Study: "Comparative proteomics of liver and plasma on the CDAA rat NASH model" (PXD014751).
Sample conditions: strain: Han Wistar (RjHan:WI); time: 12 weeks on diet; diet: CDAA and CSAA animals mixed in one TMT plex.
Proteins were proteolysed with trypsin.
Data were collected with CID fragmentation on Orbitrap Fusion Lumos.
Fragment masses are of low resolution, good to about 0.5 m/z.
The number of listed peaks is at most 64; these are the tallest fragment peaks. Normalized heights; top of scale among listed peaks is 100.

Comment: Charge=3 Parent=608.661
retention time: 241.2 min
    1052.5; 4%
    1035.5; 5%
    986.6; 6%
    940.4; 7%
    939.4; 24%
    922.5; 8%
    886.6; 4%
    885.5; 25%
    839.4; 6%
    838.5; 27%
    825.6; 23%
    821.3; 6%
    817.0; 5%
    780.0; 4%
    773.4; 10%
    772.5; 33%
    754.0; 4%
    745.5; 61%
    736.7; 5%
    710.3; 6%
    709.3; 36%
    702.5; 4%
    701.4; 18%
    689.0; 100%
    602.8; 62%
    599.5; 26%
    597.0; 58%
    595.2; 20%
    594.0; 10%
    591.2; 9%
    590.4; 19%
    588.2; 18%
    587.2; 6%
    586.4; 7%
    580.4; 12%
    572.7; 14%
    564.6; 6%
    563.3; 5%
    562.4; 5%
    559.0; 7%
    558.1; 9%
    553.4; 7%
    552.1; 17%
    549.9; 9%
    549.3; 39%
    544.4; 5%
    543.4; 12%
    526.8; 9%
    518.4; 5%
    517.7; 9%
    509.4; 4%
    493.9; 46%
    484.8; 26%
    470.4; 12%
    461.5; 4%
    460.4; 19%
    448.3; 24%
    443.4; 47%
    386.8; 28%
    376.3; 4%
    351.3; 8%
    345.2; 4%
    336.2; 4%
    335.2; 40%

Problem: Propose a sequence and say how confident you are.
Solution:
  (+229.16)-NMIIALTENFLC(+57.02)R [99%]

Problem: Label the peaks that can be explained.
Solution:
| m/z | ion |
|---|---|
| 335.2 | y2 |
| 386.8 | b5++ |
| 443.4 | b6++ |
| 448.3 | y3 |
| 470.4 | y7++ |
| 484.8 | b7-H2O++ |
| 493.9 | b7++ |
| 526.8 | y8++ |
| 549.3 | b8-H2O++ |
| 562.4 | y9++ |
| 588.2 | b3 |
| 595.2 | y4 |
| 602.8 | prec-H2O+++ |
| 689.0 | b10++ |
| 701.4 | b4 |
| 702.5 | b4 isotope |
| 709.3 | y5 |
| 710.3 | y5 isotope |
| 745.5 | b11++ |
| 772.5 | b5 |
| 773.4 | b5 isotope |
| 821.3 | y6-NH3 |
| 825.6 | b12++ |
| 838.5 | y6 |
| 839.4 | y6 isotope |
| 885.5 | b6 |
| 886.6 | b6 isotope |
| 922.5 | y7-NH3 |
| 939.4 | y7 |
| 940.4 | y7 isotope |
| 986.6 | b7 |
| 1035.5 | y8-NH3 |
| 1052.5 | y8 |

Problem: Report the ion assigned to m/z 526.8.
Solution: What appears at m/z 526.8 is y8++, namely the last 8 residues (LTENFLCR), charge 2+.

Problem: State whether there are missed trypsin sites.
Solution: Zero missed sites.

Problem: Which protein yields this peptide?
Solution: UDP-glucuronosyltransferase 1A1 (Ugt1a1, Q64550), residues 214 to 226.

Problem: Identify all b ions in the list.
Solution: b3, b4, b5, b6, b7, b10, b11 and b12.